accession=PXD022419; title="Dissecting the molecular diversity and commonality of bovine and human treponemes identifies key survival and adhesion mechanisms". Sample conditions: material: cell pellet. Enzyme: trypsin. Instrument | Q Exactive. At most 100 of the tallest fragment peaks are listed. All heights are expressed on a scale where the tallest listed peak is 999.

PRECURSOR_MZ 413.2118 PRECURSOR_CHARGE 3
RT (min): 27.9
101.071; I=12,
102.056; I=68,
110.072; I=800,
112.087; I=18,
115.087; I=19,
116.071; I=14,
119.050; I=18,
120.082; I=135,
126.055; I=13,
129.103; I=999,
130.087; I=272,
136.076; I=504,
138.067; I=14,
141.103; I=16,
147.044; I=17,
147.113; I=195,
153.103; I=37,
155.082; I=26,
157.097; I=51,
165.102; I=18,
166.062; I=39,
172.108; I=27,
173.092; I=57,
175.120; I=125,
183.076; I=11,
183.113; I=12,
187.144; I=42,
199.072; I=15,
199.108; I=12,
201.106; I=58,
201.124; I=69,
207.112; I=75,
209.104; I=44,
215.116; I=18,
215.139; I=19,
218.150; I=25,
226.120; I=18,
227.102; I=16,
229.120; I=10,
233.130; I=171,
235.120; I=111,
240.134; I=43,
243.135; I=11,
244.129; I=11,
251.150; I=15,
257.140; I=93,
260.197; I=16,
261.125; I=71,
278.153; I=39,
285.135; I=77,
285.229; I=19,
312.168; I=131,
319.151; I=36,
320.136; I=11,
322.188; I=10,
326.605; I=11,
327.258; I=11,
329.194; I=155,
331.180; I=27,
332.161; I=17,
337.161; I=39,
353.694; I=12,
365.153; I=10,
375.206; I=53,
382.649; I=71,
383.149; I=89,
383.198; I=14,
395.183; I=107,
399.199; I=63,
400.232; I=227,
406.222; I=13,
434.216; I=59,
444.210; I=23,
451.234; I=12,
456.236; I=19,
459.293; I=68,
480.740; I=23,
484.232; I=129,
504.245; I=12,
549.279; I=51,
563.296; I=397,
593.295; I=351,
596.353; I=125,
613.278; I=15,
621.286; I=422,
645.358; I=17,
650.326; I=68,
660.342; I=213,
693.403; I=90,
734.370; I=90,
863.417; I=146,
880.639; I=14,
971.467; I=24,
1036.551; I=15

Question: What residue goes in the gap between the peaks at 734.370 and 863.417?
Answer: The gap is 129.047, which matches glutamate (E), residue mass 129.043.

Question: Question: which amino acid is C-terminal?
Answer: K = lysine.

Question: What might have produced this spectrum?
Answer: HFQAHLEPMK [99%]

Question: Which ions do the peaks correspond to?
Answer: 101.071 = Imm-Q | 102.056 = Imm-E | 110.072 = Imm-H | 120.082 = Imm-F | 129.103 = y1-H2O | 130.087 = y1-NH3 | 147.113 = y1 | 257.140 = a2 | 261.125 = y2-NH3 | 278.153 = y2 | 285.135 = b2 | 322.188 = internal-AHL | 337.161 = internal-QAH | 375.206 = y3 | 395.183 = b3-H2O | 451.234 = internal-AHLE | 456.236 = a4 | 480.740 = b8 2+ | 484.232 = b4 | 504.245 = y4 | 593.295 = a5 | 621.286 = b5 | 734.370 = b6 | 863.417 = b7
Another precursor seems to contribute: YPYAPGR (2+), giving 175.120 = y1 | 329.194 = y3 | 400.232 = y4 | 563.296 = y5 | 660.342 = y6